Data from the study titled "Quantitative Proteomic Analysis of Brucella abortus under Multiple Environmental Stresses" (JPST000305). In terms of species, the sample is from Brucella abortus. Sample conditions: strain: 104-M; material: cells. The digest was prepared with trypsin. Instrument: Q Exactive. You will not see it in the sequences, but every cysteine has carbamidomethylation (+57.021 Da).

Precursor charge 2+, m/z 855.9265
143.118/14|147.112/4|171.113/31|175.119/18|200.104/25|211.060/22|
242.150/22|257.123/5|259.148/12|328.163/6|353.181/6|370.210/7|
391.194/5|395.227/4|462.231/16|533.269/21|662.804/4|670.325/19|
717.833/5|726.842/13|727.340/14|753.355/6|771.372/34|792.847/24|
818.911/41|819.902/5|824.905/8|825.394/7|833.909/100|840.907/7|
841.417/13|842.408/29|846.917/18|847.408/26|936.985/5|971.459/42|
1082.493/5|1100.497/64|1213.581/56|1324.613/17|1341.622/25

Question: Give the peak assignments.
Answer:
  1100.497 y10
  1213.581 y11
  971.459 y9
  771.372 y7
  171.113 b2
  842.408 y8
  847.408 prec-NH3++
  200.104 internal AQ
  242.150 b3
  533.269 y5
  670.325 y6
  846.917 prec-H2O++
  175.119 y1
  1324.613 y12-NH3
  462.231 y4
  143.118 a2
  727.340 y13-NH3++ 13C
  726.842 y13-NH3++
  370.210 b4
  825.394 y8-NH3
  353.181 b4-NH3
  328.163 internal AQQ
  1082.493 y10-H2O
  257.123 internal QQ
  391.194 y3
  662.804 y12-NH3++

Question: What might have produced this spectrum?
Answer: GLAQQLEEATHAATDR
How sure: 99%
Close rivals: n/a

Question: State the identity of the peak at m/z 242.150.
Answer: The identity of the m/z 242.150 peak is b3: the first 3 residues (GLA), charge 1+.

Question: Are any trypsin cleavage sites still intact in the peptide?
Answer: There are none.

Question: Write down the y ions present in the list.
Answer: y1, y3, y4, y5, y6, y7, y8, y9, y10 and y11.

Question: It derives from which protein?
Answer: Kinesin (BruAb1_1029, Q57DA5), residues 1060 to 1075.